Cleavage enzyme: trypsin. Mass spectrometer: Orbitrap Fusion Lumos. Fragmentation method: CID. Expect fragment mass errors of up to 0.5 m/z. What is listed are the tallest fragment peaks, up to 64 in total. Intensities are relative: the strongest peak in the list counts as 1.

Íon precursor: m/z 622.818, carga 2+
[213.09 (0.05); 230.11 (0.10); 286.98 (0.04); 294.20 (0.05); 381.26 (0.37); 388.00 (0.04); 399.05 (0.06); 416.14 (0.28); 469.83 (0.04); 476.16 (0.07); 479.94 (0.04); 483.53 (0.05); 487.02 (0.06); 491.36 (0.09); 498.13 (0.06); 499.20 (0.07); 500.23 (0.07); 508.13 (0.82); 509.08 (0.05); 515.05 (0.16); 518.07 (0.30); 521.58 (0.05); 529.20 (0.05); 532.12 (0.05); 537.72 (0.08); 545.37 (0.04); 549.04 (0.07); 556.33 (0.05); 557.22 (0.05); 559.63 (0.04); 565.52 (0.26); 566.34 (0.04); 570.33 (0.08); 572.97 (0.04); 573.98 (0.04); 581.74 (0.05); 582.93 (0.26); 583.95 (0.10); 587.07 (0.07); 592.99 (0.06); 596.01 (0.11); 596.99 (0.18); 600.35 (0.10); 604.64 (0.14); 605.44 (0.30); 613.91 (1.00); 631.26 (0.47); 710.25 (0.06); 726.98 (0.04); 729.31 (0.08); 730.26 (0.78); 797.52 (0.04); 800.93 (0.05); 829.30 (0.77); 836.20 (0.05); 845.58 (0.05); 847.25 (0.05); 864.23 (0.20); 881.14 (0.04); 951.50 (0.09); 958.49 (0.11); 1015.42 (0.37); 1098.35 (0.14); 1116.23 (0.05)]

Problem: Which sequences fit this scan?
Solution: NDGEVVLHSFK [0.99]

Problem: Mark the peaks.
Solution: b2-NH3 (213.09), b2 (230.11), b3 (286.98), y2 (294.20), y3 (381.26), a4 (388.00), b4-NH3 (399.05), b4 (416.14), b5-NH3 (498.13), y9++ (508.13), b5 (515.05), y4 (518.07), y10++ (565.52), b6-H2O (596.01), b6-NH3 (596.99), precursor-H2O++ (613.91), y5 (631.26), b7-NH3 (710.25), y6 (730.26), y7 (829.30), b8-NH3 (847.25), b8 (864.23), b9 (951.50), y8 (958.49), y9 (1015.42), b10 (1098.35)

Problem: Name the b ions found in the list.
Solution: b2, b3, b4, b5, b8, b9 and b10.

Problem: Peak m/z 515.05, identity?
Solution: The ion at m/z 515.05 is b5, corresponding to the first 5 residues (NDGEV), charge 1+.

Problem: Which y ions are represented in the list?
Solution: y2, y3, y4, y5, y6, y7, y8, y9 and y10.